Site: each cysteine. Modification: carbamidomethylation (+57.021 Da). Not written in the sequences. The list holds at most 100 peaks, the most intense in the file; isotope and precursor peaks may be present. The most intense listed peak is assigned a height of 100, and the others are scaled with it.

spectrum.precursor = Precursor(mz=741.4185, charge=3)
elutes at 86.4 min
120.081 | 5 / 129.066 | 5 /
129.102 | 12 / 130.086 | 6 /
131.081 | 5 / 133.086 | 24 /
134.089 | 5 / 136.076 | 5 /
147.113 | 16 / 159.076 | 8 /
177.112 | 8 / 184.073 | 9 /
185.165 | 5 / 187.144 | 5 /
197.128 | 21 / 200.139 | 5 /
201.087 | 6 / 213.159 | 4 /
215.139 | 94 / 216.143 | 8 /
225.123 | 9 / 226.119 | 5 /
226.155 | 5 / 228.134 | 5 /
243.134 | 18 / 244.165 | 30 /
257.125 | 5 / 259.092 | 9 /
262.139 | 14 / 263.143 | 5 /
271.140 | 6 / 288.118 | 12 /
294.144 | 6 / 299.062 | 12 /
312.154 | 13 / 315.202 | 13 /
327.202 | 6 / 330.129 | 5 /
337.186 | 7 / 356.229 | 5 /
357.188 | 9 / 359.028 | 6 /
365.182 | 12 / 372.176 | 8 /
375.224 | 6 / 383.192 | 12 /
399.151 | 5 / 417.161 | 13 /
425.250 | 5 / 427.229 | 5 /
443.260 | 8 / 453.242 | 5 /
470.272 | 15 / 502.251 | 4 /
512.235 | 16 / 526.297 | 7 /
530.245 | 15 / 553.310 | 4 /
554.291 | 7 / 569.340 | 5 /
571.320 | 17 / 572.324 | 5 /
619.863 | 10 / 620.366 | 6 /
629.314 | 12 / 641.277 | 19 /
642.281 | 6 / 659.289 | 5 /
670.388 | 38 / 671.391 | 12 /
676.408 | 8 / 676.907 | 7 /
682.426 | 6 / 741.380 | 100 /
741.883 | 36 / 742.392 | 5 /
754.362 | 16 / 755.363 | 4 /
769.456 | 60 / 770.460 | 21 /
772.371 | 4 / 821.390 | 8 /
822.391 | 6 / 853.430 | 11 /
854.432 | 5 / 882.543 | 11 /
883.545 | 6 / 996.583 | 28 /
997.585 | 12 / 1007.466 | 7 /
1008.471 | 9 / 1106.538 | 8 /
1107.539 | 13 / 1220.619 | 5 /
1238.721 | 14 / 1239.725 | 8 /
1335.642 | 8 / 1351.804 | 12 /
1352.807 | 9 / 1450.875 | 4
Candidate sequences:
#1 EISAEELVIK(gg)NIVVQQAPK | 99%
Mods: a diglycine remnant of ubiquitin on K10
Calculated mass: 2221.2318 Da
Share of listed intensity explained: 66%
Bond coverage: 15 of 18
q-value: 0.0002
Source protein: 60s ribosomal protein l17 l23 (A0A0F7SFQ5)
Protein positions: 339-357
Ion assignments: 129.102 y1-H2O, 130.086 y1-NH3, 131.081 int SA-CO, 147.113 y1, 159.076 int SA, 185.165 int LV-CO, 200.139 int NI-CO, 201.087 int AE, 213.159 int LV, 215.139 a2, 216.143 a2 iso1, 225.123 b2-H2O, 226.155 y2-H2O, 228.134 int NI, 243.134 b2, 244.165 y2, 257.125 int QQ, 259.092 int EE, 288.118 int SAE, 312.154 b3-H2O, 315.202 y3, 327.202 int NIV, 330.129 int AEE, 356.229 int IK(gg), 357.188 int K(gg)N, 372.176 int EEL, 383.192 b4-H2O, 417.161 int SAEE, 425.250 y4-H2O, 427.229 int VQQA, 443.260 y4, 470.272 int IK(gg)N, 502.251 a5, 512.235 b5-H2O, 530.245 b5, 554.291 y5-NH3, 569.340 int VIK(gg)N, 571.320 y5, 572.324 y5 iso1, 619.863 y10²⁺, 620.366 y10²⁺ iso1, 641.277 b6-H2O, 642.281 b6-H2O iso1, 659.289 b6, 670.388 y6, 671.391 y6 iso1, 676.408 y11²⁺, 676.907 y11²⁺ iso1, 754.362 b7-H2O, 755.363 b7-H2O iso1, 769.456 y7, 770.460 y7 iso1, 772.371 b7, 853.430 b8-H2O, 854.432 b8-H2O iso1, 882.543 y8, 883.545 y8 iso1, 996.583 y9, 997.585 y9 iso1, 1238.721 y10, 1239.725 y10 iso1, 1351.804 y11, 1352.807 y11 iso1, 1450.875 y12

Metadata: Taxonomy: Phaffia rhodozyma. Sample details: strain: CBS 6938; material: cells; time: 12 h culture; extract: K-ε-GG ubiquitin remnant peptide enrichment. Proteins were cut into peptides with trypsin. How were the spectra acquired? On Q Exactive HF-X, using HCD.